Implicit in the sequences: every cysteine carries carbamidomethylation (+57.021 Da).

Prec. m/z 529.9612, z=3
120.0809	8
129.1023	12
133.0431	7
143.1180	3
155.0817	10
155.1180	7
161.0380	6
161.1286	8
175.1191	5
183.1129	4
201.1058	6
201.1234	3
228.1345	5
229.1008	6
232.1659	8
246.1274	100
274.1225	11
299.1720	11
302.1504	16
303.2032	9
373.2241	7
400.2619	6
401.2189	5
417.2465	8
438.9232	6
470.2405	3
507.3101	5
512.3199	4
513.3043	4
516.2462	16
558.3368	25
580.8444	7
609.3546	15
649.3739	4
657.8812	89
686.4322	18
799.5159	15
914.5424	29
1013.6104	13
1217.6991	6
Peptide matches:
  CIPGFVDLKGNVLR | confident
Modifications: only the fixed ones
Precursor mass error: +0.9 ppm
Share of listed intensity explained: 79%
Bond coverage: 9 of 13
Fragment annotation:
- y1, 175.1191
- y5, 558.3368
- y6, 686.4322
- y7, 799.5159
- y7²⁺, 400.2619
- y8, 914.5424
- y9, 1013.6104
- y9²⁺, 507.3101
- y10²⁺, 580.8444
- y11, 1217.6991
- y11²⁺, 609.3546
- y12²⁺, 657.8812
- y12³⁺, 438.9232
- b2, 274.1225
- y12-NH3²⁺, 649.3739
- a1, 133.0431
- a2, 246.1274
- internal PG, 155.0817
- internal PGF, 302.1504
- internal PGFV, 401.2189
- internal PGFVD, 516.2462
- Imm-F, 120.0809

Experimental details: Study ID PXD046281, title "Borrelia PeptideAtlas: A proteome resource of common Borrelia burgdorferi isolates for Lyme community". The biological material was derived from Borreliella burgdorferi. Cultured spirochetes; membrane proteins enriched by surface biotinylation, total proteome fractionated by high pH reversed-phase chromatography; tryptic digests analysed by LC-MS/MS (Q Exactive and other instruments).